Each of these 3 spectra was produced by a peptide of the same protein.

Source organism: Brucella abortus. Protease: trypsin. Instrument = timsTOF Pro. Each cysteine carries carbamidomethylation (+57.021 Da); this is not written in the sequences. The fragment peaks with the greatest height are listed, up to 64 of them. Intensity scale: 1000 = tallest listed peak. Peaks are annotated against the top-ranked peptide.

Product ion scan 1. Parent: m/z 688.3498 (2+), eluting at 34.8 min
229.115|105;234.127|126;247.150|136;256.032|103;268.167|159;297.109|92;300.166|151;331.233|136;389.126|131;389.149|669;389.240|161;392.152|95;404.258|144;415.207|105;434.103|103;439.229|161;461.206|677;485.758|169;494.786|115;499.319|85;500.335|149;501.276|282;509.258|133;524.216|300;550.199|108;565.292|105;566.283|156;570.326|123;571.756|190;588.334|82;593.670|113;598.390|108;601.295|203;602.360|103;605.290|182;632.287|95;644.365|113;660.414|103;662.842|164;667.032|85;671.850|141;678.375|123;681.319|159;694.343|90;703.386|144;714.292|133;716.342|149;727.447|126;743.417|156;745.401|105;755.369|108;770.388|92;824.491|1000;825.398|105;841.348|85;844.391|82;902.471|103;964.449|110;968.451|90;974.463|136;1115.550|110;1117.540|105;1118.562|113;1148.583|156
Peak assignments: 229.115 = b2, 268.167 = int(VPA), 331.233 = y3, 389.149 = b3, 485.758 = y9-NH3^2, 499.319 = y5, 550.199 = int(CYPE), 565.292 = y10-H2O^2, 598.390 = y6, 727.447 = y7, 824.491 = y8
Ranking:
#1 LDCYPEVPAALK, probability 99%

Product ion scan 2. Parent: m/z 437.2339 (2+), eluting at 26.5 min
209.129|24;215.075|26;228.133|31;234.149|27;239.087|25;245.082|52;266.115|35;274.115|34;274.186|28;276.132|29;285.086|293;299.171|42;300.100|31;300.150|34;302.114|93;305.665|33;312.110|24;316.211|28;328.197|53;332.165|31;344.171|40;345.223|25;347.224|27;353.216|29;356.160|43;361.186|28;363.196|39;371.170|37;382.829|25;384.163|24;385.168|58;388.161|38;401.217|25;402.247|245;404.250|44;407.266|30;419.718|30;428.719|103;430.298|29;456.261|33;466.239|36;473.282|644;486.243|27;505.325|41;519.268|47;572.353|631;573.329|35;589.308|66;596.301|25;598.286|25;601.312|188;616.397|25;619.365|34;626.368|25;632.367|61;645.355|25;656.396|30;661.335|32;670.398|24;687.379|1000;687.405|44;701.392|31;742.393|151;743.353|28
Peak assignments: 228.133 = int(VAG), 274.115 = a2, 274.186 = y2, 299.171 = int(VAGA), 302.114 = b2, 328.197 = y3-NH3, 345.223 = y3, 402.247 = y4, 428.719 = precursor-NH3^2, 456.261 = y5-NH3, 473.282 = y5, 572.353 = y6, 687.379 = y7
Ranking:
#1 WDVAGAVR, probability 99%

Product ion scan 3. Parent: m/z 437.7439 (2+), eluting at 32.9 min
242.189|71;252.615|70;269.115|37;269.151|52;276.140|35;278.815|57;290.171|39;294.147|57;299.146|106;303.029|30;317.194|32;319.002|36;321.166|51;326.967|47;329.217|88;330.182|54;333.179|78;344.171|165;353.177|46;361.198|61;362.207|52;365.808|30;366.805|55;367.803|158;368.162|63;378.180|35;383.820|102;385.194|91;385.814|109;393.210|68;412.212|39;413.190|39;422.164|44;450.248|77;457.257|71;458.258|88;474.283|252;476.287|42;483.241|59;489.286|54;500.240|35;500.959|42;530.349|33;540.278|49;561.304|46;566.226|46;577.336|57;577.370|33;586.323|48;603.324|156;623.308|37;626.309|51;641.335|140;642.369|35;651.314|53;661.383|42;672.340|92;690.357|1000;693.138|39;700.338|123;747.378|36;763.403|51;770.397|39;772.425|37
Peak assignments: 344.171 = y2-NH3, 361.198 = y2, 457.257 = y3-NH3, 474.283 = y3, 603.324 = y4, 672.340 = y5-H2O, 690.357 = y5
Ranking:
#1 ALSELWR, probability 99%

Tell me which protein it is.
(S)-2-haloacid dehalogenase (BruAb1_0587, Q57EG9).

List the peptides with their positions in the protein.
ALSELWR (34-40), LDCYPEVPAALK (92-103), WDVAGAVR (177-184).

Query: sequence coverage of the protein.
They account for 27 of the protein's 217 residues (12%).